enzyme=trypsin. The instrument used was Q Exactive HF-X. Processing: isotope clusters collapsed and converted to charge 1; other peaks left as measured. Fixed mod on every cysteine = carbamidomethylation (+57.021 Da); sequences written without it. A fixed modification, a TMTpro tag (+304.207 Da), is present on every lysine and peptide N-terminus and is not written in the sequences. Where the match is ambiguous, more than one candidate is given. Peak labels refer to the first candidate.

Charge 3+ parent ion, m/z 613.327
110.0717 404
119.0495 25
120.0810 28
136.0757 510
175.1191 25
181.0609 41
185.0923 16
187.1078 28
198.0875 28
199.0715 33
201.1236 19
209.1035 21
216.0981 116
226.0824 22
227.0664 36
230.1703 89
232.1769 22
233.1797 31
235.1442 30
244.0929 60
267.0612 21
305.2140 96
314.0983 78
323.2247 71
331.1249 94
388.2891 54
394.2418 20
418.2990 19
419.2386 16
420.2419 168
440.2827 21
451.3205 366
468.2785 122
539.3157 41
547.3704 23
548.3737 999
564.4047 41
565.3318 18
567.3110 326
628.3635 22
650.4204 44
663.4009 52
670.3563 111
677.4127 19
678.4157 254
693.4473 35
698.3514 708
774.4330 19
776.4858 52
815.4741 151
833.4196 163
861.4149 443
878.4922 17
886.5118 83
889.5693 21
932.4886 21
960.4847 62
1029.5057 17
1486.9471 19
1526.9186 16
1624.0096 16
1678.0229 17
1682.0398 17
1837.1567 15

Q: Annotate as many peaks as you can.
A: y1+ +K 451.3205; y2+ +P 548.3737; y3+ +D 663.4009; y5+ +SQ 878.4922; b1+ +D 420.2419; b2+ +F 567.3110; b3+ +M 698.3514; b4+ +Y 861.4149; b5+ +V 960.4847; y4-NH3+ 774.4330; b6-H2O+ 1029.5057; a2+ 539.3157; a3+ 670.3563; a4+ 833.4196; a5+ 932.4886; int VS 187.1078; int SQ-H2O 198.0875; int SQ 216.0981; int QD 244.0929; int SQD 331.1249; F immonium 120.0810; Y immonium 136.0757; intact tag 305.2140

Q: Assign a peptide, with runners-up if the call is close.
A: DFMYVSQDPK
Confidence in the match: 0.99
Alternatives: none

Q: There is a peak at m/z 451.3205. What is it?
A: m/z 451.3205 is y1+: the last residue (K), charge 1+.

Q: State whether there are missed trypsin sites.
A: Missed sites: 0.

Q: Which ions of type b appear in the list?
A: b1, b2, b3, b4 and b5.